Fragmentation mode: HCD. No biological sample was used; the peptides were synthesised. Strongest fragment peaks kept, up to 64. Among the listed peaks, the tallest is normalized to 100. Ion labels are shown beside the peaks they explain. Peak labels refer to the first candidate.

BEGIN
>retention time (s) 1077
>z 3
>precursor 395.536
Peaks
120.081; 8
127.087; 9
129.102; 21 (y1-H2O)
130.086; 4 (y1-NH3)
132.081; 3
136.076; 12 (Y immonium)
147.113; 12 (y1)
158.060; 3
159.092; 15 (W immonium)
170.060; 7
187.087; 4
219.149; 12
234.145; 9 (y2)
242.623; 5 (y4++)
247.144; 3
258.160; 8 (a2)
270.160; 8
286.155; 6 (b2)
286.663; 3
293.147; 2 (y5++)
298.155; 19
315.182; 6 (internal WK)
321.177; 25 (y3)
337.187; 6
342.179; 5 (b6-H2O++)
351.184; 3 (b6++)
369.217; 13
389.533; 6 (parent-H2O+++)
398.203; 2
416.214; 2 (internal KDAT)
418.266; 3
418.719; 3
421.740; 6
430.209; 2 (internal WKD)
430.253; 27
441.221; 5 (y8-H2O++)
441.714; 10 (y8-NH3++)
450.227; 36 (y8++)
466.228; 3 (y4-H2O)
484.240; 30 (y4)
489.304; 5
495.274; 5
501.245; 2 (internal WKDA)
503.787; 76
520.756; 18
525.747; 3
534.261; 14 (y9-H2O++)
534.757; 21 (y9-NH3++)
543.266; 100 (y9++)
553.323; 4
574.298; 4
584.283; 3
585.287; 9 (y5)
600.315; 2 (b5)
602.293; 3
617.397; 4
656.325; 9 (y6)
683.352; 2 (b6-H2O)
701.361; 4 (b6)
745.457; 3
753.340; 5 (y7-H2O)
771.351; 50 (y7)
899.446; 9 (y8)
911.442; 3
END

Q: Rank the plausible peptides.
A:
* VWKDATYSSK [secure, 99%]

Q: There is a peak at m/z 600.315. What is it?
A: m/z 600.315 is identified as b5, representing the first 5 residues (VWKDA), charge 1+.

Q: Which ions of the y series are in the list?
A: y1, y2, y3, y4, y5, y6, y7, y8 and y9.

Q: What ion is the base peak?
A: m/z 543.266 is y9++: the last 9 residues (WKDATYSSK), charge 2+.